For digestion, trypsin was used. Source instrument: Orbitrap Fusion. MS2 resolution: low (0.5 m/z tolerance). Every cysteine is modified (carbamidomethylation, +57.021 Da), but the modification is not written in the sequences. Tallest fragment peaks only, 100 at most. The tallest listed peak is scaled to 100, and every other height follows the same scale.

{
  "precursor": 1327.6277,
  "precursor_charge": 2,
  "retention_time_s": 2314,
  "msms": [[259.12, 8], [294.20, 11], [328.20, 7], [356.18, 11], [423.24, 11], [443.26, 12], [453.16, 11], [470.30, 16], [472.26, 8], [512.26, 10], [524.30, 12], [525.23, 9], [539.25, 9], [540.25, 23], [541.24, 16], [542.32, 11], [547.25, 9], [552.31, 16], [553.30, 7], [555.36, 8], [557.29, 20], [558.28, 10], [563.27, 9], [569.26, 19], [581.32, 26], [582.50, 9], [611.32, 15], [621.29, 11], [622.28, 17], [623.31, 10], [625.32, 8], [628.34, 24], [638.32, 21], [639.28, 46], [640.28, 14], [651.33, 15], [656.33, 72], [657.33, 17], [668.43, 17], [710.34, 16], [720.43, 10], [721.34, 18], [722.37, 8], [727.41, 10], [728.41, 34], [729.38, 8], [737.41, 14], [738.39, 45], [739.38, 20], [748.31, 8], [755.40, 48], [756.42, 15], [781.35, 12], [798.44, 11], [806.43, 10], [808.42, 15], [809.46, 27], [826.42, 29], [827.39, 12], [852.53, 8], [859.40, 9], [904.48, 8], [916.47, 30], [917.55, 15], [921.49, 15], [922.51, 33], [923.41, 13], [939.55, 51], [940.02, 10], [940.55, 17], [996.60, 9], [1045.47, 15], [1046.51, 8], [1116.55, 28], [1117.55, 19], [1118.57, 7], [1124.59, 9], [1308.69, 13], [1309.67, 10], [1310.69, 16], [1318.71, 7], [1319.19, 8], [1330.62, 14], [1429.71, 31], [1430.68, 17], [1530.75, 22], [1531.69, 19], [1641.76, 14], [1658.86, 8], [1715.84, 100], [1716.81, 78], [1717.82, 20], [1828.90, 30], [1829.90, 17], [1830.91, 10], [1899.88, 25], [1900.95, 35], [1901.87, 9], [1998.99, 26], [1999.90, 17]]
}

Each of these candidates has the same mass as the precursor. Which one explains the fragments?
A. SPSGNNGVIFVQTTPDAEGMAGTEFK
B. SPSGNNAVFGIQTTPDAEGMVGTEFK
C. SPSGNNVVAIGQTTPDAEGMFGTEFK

Choose C, SPSGNNVVAIGQTTPDAEGMFGTEFK.

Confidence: confident
Explained peaks: 1715.84 [y16], 1716.81 [y16 13C], 656.33 [b7], 939.55 [b10], 755.40 [b8], 639.28 [b7-NH3], 738.39 [b8-NH3], 1900.95 [y18 13C], 728.41 [y6], 922.51 [b10-NH3], 1429.71 [y13], 1828.90 [y17], 916.47 [y8], 826.42 [b9], 1116.55 [y10], 809.46 [b9-NH3], 581.32 [y5], 1998.99 [y19], 1899.88 [y18], 628.34 [a7], 540.25 [b6-NH3], 1530.75 [y14], 638.32 [b7-H2O], 739.38 [b8-NH3 13C], 557.29 [b6], 1117.55 [y10 13C], 1531.69 [y14 13C], 657.33 [b7 13C], 1829.90 [y17 13C], 1999.90 [y19 13C], 1430.68 [y13 13C], 1045.47 [y9], 756.42 [b8 13C], 917.55 [y8 13C], 808.42 [b9-H2O], 921.49 [b10-H2O], 737.41 [b8-H2O], 640.28 [b7-NH3 13C], 1641.76 [y15-NH3], 923.41 [b10-NH3 13C], 1308.69 [b14-H2O], 524.30 [y4], 827.39 [b9 13C], 443.26 [b5], 294.20 [y2], 423.24 [y3], 798.44 [a9], 727.41 [a8], 558.28 [b6 13C], 539.25 [b6-H2O], 582.50 [y5 13C], 859.40 [y7], 1124.59 [b12], 996.60 [b11], 1046.51 [y9 13C], 1658.86 [y15], 729.38 [y6 13C], 1318.71 [precursor-H2O++]